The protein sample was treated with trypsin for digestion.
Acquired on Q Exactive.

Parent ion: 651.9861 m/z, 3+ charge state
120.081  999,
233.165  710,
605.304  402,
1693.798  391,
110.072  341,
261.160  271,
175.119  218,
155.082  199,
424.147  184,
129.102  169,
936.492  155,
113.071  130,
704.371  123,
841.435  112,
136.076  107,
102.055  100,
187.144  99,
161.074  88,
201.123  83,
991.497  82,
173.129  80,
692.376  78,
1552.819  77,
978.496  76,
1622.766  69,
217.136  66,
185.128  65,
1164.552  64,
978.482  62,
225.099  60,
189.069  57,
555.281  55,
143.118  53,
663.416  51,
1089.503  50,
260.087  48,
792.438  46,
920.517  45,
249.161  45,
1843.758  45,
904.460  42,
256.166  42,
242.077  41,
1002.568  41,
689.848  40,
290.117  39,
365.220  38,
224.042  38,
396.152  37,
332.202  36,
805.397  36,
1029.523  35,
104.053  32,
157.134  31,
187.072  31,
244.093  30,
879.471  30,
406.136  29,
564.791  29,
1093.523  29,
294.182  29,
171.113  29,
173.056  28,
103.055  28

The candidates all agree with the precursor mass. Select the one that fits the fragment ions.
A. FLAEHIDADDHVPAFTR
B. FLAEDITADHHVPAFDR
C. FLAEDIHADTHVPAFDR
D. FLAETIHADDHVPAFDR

B, peptide FLAEDITADHHVPAFDR. Matched ions (b and y): 5 for A, 12 for B, 9 for C and 8 for D.

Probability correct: 99%
Explained peaks: 102.055 -> imm E, 110.072 -> imm H, 120.081 -> imm F, 157.134 -> int(LA-CO), 175.119 -> y1, 185.128 -> int(LA), 187.072 -> int(AD), 233.165 -> a2, 261.160 -> b2, 332.202 -> b3, 605.304 -> y5, 689.848 -> y12^2+, 704.371 -> y6, 841.435 -> y7, 978.496 -> y8, 1093.523 -> y9, 1164.552 -> y10, 1622.766 -> y14, 1693.798 -> y15